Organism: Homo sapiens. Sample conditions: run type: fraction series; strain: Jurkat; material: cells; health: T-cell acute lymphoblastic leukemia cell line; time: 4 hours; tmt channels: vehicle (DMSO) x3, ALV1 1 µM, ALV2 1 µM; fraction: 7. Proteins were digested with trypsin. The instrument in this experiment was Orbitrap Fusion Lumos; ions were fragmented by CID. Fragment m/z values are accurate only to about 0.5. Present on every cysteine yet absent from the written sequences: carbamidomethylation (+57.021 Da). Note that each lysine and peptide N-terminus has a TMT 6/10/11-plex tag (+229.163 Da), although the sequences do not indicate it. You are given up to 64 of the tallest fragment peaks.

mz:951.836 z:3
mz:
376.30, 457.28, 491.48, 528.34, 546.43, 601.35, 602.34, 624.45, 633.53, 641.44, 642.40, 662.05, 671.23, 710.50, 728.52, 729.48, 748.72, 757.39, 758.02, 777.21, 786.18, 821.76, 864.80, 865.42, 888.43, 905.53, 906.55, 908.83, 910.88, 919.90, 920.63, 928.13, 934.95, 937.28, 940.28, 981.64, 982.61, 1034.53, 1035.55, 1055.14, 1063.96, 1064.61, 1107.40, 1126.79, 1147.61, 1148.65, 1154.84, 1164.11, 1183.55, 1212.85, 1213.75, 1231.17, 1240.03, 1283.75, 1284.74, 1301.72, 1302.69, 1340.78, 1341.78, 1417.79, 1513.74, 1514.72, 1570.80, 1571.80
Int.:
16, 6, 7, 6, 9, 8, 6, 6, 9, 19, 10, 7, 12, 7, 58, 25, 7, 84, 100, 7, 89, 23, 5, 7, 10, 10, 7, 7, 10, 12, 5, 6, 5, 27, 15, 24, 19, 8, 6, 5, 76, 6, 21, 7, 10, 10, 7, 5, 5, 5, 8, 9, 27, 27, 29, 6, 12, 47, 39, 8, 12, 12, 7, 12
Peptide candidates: {"GIQLSPGVGSSAGPPGDLEDDEGLK": "99%"}
Mods: only the fixed ones
Theoretical neutral mass: 2852.4809 Da
Bonds covered: 12 of 24
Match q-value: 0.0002
Species: Homo sapiens
Neutral mass: 2852.486 Da
Residues whose order the peaks leave open: G1-Q3, P6-V8, G9-S11, P14-D17, D20-E22, G23-L24
Peaks accounted for: 376.30 -> y1, 528.34 -> b3, 546.43 -> y3, 624.45 -> b4-NH3, 633.53 -> b12-H2O²⁺, 641.44 -> b4, 662.05 -> b13-H2O²⁺, 671.23 -> b13²⁺, 728.52 -> b5, 729.48 -> b5+i, 757.39 -> y12²⁺, 786.18 -> y13²⁺, 821.76 -> y14²⁺, 888.43 -> y6-NH3, 905.53 -> y6, 906.55 -> y6+i, 910.88 -> b18²⁺, 928.13 -> y17-H2O²⁺, 937.28 -> y17²⁺, 981.64 -> b8, 982.61 -> b8+i, 1034.53 -> y7, 1035.55 -> y7+i, 1063.96 -> y20²⁺, 1107.40 -> y21²⁺, 1147.61 -> y8, 1212.85 -> b11, 1240.03 -> b24²⁺, 1283.75 -> b12, 1301.72 -> y10-H2O, 1302.69 -> y10-NH3, 1340.78 -> b13, 1341.78 -> b13+i, 1513.74 -> y12, 1514.72 -> y12+i, 1570.80 -> y13